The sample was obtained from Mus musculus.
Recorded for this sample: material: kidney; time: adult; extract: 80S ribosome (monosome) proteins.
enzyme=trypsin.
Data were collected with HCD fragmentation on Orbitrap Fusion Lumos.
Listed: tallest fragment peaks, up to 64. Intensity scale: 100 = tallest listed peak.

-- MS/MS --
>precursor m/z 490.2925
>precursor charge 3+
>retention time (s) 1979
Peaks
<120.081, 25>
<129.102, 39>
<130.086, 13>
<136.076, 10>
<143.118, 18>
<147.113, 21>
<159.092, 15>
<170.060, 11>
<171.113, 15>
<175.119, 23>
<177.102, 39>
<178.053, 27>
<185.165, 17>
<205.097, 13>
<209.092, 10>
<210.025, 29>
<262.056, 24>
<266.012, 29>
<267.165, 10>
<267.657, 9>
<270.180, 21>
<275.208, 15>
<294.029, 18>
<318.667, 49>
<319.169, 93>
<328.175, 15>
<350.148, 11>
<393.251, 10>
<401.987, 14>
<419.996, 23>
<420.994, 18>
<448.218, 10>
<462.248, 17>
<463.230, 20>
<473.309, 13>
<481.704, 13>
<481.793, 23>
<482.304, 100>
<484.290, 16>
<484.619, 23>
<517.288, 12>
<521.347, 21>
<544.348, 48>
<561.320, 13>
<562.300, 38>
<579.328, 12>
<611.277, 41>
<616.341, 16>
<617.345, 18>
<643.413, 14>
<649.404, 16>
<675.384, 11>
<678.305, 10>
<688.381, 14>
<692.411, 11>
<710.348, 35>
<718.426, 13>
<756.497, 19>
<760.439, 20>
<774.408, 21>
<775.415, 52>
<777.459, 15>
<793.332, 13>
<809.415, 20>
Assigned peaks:
- 120.081: imm F
- 129.102: y1-H2O
- 130.086: y1-NH3
- 147.113: y1
- 275.208: y2
- 350.148: b3-NH3
- 462.248: b4-H2O
- 463.230: b4-NH3
- 484.290: precursor-H2O^3
- 484.619: precursor-NH3^3
- 521.347: y4
- 561.320: b5-H2O
- 562.300: b5-NH3
- 579.328: b5
- 649.404: y5
- 675.384: b6-NH3
- 692.411: b6
- 760.439: y6-NH3
- 777.459: y6
Leading candidate: QTHLVLQQFVKK - very strong
Modified residues: none
Chemical formula: C68H113N19O17
Monoisotopic mass: 1467.8562 Da
Error: -0.3 ppm
Bond coverage: 6 of 11
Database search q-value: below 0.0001
From protein: Cytochrome P450 2J5 (Cyp2j5, O54749)
Protein positions: 63-74
Protein's organism: Mus musculus
Measured neutral mass: 1467.856 Da
Order taken from the database: Q1-V5, F9-V10
Apparently also in the isolation window: GIVVYTGDR, 2+, precursor 490.26. Ions: b2 171.113, y1 175.119, b3 270.180, y4 448.218, y5 611.277, y6 710.348, y7 809.415